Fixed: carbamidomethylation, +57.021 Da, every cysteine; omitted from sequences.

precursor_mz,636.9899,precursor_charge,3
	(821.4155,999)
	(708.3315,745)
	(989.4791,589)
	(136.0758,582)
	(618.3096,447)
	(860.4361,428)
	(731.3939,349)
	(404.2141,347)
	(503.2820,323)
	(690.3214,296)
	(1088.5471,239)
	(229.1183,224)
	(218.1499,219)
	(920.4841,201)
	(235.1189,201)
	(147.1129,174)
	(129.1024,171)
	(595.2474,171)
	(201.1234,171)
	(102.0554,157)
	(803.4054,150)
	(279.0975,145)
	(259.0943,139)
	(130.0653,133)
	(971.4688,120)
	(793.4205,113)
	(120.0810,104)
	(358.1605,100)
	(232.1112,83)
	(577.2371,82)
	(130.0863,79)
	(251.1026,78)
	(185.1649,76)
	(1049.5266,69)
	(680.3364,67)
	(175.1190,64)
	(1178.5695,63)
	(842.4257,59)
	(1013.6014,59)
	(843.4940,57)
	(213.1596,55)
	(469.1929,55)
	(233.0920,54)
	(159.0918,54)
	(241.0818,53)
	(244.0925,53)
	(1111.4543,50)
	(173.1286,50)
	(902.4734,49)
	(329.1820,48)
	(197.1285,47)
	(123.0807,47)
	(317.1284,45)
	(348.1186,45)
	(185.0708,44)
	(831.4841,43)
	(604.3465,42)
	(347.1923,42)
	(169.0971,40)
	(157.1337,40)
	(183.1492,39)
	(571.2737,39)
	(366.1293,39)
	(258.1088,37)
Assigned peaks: imm E 102.0554, y1-H2O 129.1024, y1-NH3 130.0863, y1 147.1129, int. LV-CO 185.1649, y2-NH3 201.1234, int. LV 213.1596, y2 218.1499, int. VE 229.1183, b2 235.1189, int. EE-H2O 241.0818, int. GEA 258.1088, int. EE 259.0943, y3-H2O 329.1820, y3 347.1923, int. VEE 358.1605, y4 404.2141, y5 503.2820, int. PSADSL 571.2737, b6-H2O 577.2371, b6 595.2474, y6 618.3096, a7 680.3364, b7-H2O 690.3214, b7 708.3315, y7 731.3939, a8 793.4205, b8-H2O 803.4054, b8 821.4155, y8-H2O 842.4257, y8 860.4361, b9-H2O 902.4734, b9 920.4841, y9-H2O 971.4688, y9 989.4791, b10 1049.5266, y10 1088.5471, b11 1178.5695
Candidate: HPSADSLLVEEIDVGEAK, confident
Backbone bonds with an ion: 13 of 17 | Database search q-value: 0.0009 | Residues the ladder does not order: H1-P2, S3-S6

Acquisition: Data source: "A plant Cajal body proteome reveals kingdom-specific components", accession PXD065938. Biological source: Nicotiana benthamiana. Sample details: material: leaf; extract: streptavidin-enriched biotinylated proteins; treatment: biotin labelling; method: Q Exactive HF, top7; pooled peak list. Proteins were cut into peptides with trypsin. These are deconvoluted peaks, so an ion of higher charge, the precursor included, can appear at its 1+ m/z.